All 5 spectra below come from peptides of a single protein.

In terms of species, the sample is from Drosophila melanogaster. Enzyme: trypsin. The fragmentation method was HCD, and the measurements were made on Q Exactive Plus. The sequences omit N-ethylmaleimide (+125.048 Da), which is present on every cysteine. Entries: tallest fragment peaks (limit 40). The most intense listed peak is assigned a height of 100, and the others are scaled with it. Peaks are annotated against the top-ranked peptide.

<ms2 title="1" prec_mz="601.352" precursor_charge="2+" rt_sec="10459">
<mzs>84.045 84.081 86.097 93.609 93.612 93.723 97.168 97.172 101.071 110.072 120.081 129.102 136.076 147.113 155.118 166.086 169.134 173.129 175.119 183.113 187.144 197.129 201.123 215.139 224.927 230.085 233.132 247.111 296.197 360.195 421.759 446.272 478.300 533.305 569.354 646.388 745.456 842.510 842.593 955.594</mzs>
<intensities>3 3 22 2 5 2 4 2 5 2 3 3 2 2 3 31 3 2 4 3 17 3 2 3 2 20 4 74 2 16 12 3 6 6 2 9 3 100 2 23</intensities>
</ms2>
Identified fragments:
L/I immonium	86.10
internal PV-28	169.13
internal LS-28	173.13
y1	175.12
b2-64	183.11
internal LT-28	187.14
internal PV	197.13
internal LS	201.12
internal LT	215.14
b2	247.11
b3-64	296.20
b3	360.20
y8^2	421.76
y4	446.27
y9^2	478.30
y5	533.31
precursor-64^2	569.35
y6	646.39
y7	745.46
y8	842.51
y9	955.59
Likeliest peptide: VM[Oxidation]IPVLSGLTR
Posterior probability: 0.99

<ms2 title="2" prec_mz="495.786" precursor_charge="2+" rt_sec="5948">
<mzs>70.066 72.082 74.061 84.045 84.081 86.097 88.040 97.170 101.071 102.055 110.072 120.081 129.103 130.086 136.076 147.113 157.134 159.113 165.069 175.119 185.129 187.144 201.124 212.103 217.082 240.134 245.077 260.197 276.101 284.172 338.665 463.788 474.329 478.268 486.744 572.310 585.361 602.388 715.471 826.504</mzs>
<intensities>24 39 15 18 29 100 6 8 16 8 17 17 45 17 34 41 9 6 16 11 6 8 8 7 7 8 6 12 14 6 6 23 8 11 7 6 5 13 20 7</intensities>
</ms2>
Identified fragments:
T immonium	74.06
Q-17 immonium	84.05
K-17 immonium	84.08
L/I immonium	86.10
Q immonium	101.07
y1-18	129.10
y1-17	130.09
y1	147.11
b2-64	212.10
y2	260.20
b2	276.10
precursor-64^2	463.79
y4	474.33
y5-17	585.36
y5	602.39
y6	715.47
y7-17	826.50
Likeliest peptide: M[Oxidation]QLQTLLK
Posterior probability: 0.99

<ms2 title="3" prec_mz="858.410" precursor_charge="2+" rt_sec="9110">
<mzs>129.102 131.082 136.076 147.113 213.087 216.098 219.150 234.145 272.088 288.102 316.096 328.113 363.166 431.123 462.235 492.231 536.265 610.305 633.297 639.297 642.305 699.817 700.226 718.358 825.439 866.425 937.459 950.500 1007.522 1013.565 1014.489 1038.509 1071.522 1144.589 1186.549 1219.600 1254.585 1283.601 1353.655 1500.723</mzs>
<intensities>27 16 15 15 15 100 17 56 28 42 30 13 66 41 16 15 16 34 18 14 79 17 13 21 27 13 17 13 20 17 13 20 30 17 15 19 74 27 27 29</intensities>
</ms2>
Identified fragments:
y1-18	129.10
y1	147.11
b2	216.10
b3	363.17
b4	462.24
y4	492.23
y5	639.30
y7	866.43
y8	937.46
y9	1038.51
y11	1254.59
y12	1353.66
y13	1500.72
Likeliest peptide: SQFVSETANLFTDEK
Posterior probability: 0.99
Likely co-fragmented peptide: SCDPDGPLM[Oxidation]M[Oxidation]YISK (2+), giving y2 234.15, b2 316.10, b3 431.12, b6 700.23, y9 1071.52, y10 1186.55, y11 1283.60

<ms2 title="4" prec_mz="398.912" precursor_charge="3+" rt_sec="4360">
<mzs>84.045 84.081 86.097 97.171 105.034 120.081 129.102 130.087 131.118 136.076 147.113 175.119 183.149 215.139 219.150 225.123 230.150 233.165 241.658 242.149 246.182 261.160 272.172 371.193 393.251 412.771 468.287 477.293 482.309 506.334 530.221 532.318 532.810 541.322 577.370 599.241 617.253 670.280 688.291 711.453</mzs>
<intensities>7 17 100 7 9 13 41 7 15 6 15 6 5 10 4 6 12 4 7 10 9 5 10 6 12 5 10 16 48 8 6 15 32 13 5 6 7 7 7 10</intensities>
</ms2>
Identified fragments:
E-18 immonium	84.05
K-17 immonium	84.08
L/I immonium	86.10
y1	175.12
internal IT	215.14
b2-17	225.12
internal TK	230.15
y4^2	241.66
b2	242.15
y2	272.17
b3	371.19
y7^2	412.77
y8-18^2	468.29
y8^2	477.29
y4	482.31
y9-18^2	532.32
y9-17^2	532.81
y9^2	541.32
y6	711.45
Likeliest peptide: LQEITKPLPR
Posterior probability: 0.99

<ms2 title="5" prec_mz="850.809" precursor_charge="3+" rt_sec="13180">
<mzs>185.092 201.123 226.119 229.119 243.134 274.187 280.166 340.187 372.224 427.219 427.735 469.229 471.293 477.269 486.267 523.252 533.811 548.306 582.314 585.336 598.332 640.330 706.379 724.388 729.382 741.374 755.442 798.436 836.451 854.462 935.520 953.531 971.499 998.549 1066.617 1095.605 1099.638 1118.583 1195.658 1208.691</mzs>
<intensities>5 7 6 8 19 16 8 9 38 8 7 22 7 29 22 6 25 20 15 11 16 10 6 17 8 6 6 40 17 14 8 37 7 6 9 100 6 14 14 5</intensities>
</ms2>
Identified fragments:
internal PS	185.09
internal TV	201.12
internal PQ	226.12
internal EV	229.12
internal LE	243.13
y3	372.22
internal PETV	427.22
y4	471.29
b5-18	523.25
y10^2	548.31
b6	640.33
b7	741.37
y7	798.44
b8-18	836.45
b8	854.46
b9-18	935.52
b9	953.53
y9	998.55
b10	1066.62
y10	1095.61
b11	1195.66
y11	1208.69
Likeliest peptide: NPETVVTLVLEFLPSLPTEVPQK
Posterior probability: 0.95

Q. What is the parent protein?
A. Symplekin (Sym, Q8MSU4).

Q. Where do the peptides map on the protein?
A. SQFVSETANLFTDEK (8-22), MQLQTLLK (294-301), NPETVVTLVLEFLPSLPTEVPQK (399-421), LQEITKPLPR (533-542), VMIPVLSGLTR (890-900).

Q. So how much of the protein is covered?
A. That is 67 of 1165 residues, so 6%.